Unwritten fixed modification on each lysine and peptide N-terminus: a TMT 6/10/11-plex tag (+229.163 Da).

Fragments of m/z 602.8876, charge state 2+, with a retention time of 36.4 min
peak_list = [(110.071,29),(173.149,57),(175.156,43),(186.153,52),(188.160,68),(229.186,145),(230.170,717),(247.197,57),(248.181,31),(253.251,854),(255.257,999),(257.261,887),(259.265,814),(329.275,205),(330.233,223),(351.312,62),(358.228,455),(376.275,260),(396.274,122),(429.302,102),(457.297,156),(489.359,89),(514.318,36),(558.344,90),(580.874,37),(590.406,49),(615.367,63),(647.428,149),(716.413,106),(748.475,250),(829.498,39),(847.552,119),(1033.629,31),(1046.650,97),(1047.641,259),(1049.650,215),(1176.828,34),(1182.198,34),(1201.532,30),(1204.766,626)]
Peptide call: QVTGTLK, 99%
PTMs: only the fixed ones
Formula: C48[13C]8H99N11[15N]2O15
Intensity explained: 40%
Order not fixed by the main ion series: none
Peak assignments:
mz,ion
230.170,cleaved tag
330.233,a1
358.228,b1
376.275,y1
429.302,a2
457.297,b2
489.359,y2
558.344,b3
590.406,y3
615.367,b4
647.428,y4
716.413,b5
748.475,y5
829.498,b6
847.552,y6
1204.766,p

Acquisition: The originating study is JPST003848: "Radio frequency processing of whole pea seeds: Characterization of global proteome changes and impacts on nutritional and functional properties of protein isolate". The material is from Lathyrus oleraceus subsp. oleraceus. Digestion enzyme: trypsin. The data come from Q Exactive.